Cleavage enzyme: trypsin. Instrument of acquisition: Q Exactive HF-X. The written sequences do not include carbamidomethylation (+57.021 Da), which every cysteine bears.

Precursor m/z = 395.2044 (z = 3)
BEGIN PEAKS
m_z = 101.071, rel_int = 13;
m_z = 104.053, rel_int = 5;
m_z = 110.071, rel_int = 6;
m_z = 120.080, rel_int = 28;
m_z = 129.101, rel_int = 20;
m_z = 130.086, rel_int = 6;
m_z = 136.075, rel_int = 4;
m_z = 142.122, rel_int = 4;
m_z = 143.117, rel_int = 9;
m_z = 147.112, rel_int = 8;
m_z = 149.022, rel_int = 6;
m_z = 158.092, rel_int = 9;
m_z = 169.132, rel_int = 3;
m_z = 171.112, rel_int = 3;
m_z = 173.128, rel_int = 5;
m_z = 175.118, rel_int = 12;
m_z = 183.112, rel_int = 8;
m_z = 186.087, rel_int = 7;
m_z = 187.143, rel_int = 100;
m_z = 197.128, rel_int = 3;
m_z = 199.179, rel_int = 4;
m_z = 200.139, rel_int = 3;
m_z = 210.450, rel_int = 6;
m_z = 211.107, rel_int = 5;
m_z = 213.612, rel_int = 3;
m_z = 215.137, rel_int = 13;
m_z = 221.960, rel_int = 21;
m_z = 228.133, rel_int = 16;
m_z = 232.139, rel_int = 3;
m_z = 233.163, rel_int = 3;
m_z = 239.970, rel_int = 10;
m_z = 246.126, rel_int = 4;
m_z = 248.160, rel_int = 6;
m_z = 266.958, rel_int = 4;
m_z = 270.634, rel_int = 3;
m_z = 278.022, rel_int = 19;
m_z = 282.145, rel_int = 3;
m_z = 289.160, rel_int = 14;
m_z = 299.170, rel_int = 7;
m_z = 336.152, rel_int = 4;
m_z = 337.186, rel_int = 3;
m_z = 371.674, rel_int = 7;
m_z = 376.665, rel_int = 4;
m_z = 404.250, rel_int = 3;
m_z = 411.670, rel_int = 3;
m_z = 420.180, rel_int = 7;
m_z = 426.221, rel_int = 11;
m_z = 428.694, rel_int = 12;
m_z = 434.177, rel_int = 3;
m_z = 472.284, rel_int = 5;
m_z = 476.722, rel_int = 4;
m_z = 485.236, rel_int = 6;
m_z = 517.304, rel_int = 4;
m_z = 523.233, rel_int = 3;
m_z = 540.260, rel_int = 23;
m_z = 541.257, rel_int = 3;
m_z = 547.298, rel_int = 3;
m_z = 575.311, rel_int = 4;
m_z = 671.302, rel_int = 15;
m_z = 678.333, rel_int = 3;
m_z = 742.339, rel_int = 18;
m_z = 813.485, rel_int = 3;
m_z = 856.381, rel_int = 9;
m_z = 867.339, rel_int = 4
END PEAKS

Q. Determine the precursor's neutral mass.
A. 1182.591 Da. Working: subtract the proton mass 1.00728 from the m/z, then multiply by 3.

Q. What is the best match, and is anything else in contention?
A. TLLNAMNHGGR
ID confidence: very strong

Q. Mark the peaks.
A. 187.143 [a2] | 540.260 [y5] | 742.339 [y7] | 228.133 [int. LN] | 671.302 [y6] | 289.160 [y3] | 215.137 [b2] | 175.118 [y1] | 428.694 [y8++] | 426.221 [y4] | 158.092 [y1-NH3] | 856.381 [y8] | 371.674 [y7++] | 299.170 [int. LNA] | 420.180 [y8-NH3++] | 186.087 [int. NA] | 485.236 [y9++] | 110.071 [Imm-H] | 104.053 [Imm-M] | 476.722 [y9-NH3++] | 336.152 [y6++] | 213.612 [y4++] | 232.139 [y2] | 523.233 [y5-NH3] | 197.128 [b2-H2O] | 200.139 [int. LN-CO] | 270.634 [y5++]

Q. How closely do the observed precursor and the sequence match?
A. Error -1.2 ppm vs. calculated m/z 395.2049.

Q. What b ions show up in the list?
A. b2.

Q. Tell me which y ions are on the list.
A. y1, y2, y3, y4, y5, y6, y7, y8 and y9.

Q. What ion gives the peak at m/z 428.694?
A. m/z 428.694 is y8++: the last 8 residues (NAMNHGGR), charge 2+.